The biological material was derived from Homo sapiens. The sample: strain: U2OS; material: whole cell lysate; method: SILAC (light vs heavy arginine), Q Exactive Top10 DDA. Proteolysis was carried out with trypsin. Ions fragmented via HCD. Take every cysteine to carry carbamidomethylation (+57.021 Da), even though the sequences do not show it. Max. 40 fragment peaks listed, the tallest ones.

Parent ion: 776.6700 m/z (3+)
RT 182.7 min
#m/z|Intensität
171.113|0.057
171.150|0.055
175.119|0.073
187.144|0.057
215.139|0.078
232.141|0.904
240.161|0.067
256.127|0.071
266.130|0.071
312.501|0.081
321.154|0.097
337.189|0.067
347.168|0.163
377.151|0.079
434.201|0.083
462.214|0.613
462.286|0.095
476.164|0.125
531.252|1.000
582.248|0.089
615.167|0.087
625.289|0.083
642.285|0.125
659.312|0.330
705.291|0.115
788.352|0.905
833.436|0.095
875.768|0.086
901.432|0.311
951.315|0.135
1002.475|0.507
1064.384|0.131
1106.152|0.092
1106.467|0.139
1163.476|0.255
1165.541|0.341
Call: STDGDSGSEDLVYTIEQPSN(+0.98)GR
Assignment confidence: high, 90%
Mods: deamidation on N20
Calculated monoisotopic mass: 2327.0037 Da
Organism: Homo sapiens
Observed mass: 2326.988 Da
Order not fixed by the main ion series: S1-D5, S6-D10, L11-V12
Ions assigned: 175.119 y1, 187.144 int. TI-CO, 215.139 int. TI, 232.141 y2, 266.130 y5^2, 321.154 y6-H2O^2, 347.168 y3, 434.201 y4, 476.164 b5, 531.252 y5, 642.285 y6-NH3, 659.312 y6, 788.352 y7, 901.432 y8, 951.315 b10, 1002.475 y9, 1163.476 b12, 1165.541 y10